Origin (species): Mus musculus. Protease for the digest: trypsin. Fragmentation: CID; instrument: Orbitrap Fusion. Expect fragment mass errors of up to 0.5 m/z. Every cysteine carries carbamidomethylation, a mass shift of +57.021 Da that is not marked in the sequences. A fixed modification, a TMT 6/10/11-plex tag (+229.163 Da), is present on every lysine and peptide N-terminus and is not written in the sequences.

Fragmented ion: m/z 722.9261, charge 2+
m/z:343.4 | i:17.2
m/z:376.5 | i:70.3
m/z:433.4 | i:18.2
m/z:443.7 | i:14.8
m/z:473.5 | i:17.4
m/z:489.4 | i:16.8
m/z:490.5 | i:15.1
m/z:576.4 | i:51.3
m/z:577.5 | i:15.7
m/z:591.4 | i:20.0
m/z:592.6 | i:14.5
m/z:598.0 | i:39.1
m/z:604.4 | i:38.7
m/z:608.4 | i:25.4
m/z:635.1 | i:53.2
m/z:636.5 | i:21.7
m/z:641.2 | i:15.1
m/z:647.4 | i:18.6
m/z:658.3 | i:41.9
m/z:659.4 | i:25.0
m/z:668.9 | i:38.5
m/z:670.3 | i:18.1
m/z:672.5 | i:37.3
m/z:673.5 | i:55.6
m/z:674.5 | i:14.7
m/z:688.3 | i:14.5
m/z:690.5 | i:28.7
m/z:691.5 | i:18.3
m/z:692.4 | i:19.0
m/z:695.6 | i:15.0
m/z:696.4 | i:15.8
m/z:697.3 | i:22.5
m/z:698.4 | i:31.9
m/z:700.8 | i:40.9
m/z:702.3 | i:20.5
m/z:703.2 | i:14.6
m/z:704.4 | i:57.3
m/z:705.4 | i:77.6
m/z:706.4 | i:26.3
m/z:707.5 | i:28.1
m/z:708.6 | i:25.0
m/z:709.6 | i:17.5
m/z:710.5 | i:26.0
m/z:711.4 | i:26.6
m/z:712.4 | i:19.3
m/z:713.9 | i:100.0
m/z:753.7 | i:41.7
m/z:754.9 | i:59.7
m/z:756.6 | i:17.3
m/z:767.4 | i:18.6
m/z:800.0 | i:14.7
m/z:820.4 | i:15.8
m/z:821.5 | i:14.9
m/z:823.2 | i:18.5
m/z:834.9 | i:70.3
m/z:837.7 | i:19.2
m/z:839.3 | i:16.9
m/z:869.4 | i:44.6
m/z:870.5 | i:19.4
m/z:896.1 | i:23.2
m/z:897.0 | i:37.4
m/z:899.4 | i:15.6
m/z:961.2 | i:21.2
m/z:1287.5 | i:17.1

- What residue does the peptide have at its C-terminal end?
  Lysine, K.

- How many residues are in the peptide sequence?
  Peptide length = 8 residues.

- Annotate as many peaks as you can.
  y1 (376.5), y2 (489.4), y3 (576.4), b1 (343.4), b3 (591.4), b5 (869.4), precursor-H2O²⁺ (713.9), y3 isotope (577.5), b5 isotope (870.5)

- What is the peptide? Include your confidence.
  1) LFTYDSIK: almost certain

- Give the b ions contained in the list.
  b1, b3 and b5.